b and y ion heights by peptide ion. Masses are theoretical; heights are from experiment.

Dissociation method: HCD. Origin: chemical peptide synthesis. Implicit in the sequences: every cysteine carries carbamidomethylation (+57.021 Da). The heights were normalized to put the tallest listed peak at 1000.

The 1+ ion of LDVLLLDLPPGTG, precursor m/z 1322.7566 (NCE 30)
428.214/1000 <y5>|441.271/170 <b4>|554.355/140 <b5>|328.187/100 <b3>|331.161/100 <y4>|667.439/100 <b6>|782.466/100 <b7>|541.298/20 <y6>
656.325/20 <y7>|229.118/10 <b2>

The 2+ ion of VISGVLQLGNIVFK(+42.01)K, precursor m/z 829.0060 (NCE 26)
847.504/1000 <y7>|1201.730/830 <y10>|960.588/630 <y8>|1088.646/570 <y9>|464.287/430 <y3>|456.282/420 <b5>|1444.852/320 <y13>|357.213/270 <b4>
317.218/230 <y2>|563.355/220 <y4>|697.424/220 <b7>|213.160/210 <b2>|569.366/170 <b6>|810.508/170 <b8>|722.930/130 <y13^2>|790.482/120 <y6>
147.113/110 <y1>|1357.820/100 <y12>|1094.657/90 <b11>|601.369/70 <y10^2>|300.192/60 <b3>|676.439/60 <y5>|981.573/60 <b10>|1300.799/60 <y11>
679.414/50 <y12^2>|1193.725/50 <b12>|779.472/40 <y14^2>|544.827/30 <y9^2>|867.530/30 <b9>|1340.794/30 <b13>|1510.899/30 <b14>

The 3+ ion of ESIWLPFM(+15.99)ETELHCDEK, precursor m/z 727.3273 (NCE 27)
776.326/1000 <y12^2>|832.868/280 <y13^2>|925.908/90 <y14^2>|217.082/60 <b2>|276.155/60 <y2>|330.166/60 <b3>|801.356/60 <y6>|516.245/50 <b4>
688.272/50 <y5>|551.213/40 <y4>|654.266/30 <y10^2>|629.329/20 <b5>|1031.446/20 <y8>|1160.489/20 <y9>|1307.524/20 <y10>|1551.645/20 <y12>
147.113/10 <y1>|930.399/10 <y7>|982.450/10 <y15^2>

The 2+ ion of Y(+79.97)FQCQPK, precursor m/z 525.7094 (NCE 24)
660.313/1000 <y5>|532.255/700 <y4>|244.166/530 <y2>|391.105/310 <b2>|519.164/190 <b3>|404.195/180 <y6^2>|807.382/110 <y6>|330.660/100 <y5^2>
372.224/90 <y3>|679.195/70 <b4>|807.253/70 <b5>|147.113/40 <y1>

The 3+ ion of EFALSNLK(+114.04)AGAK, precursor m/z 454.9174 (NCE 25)
451.756/1000 <y8^2>|346.208/670 <y4>|508.298/530 <y9^2>|588.346/440 <y5>|543.817/410 <y10^2>|902.505/320 <y8>|701.430/260 <y6>|275.171/200 <y3>
294.677/170 <y5^2>|351.219/130 <y6^2>|408.240/130 <y7^2>|815.473/110 <y7>|147.113/100 <y1>|218.150/60 <y2>|277.118/60 <b2>|348.155/40 <b3>
617.351/30 <y11^2>|662.314/20 <b6>|775.398/20 <b7>|173.608/10 <y4^2>|461.239/10 <b4>|1015.589/10 <y9>

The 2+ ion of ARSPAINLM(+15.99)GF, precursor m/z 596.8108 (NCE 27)
710.394/1000 <b7>|823.478/910 <b8>|596.352/880 <b6>|370.143/610 <y3>|412.243/520 <b8^2>|970.514/490 <b9>|223.108/390 <y2>|485.761/270 <b9^2>
355.701/230 <b7^2>|166.086/220 <y1>|483.267/160 <b5>|597.270/150 <y5>|1027.535/120 <b10>|514.271/110 <b10^2>|315.178/100 <b3>|483.227/80 <y4>
878.444/40 <y8>|965.476/40 <y9>|298.679/20 <b6^2>

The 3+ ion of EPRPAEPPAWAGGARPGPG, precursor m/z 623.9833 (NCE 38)
668.347/1000 <y8>|739.385/630 <y9>|680.336/480 <b6>|945.479/340 <b9>|327.166/270 <y4>|551.294/240 <b5>|173.092/200 <y2>|611.326/190 <y7>
925.464/160 <y10>|227.103/90 <b2>|996.501/80 <y11>|389.198/70 <b7^2>|777.389/70 <b7>|230.114/60 <y3>|1093.554/60 <y12>|554.305/50 <y6>
595.807/50 <y13^2>|383.204/40 <b3>|437.725/40 <b8^2>|483.267/30 <y5>|566.283/30 <b10^2>|473.243/20 <b9^2>|547.281/20 <y12^2>|601.801/20 <b11^2>
340.672/10 <b6^2>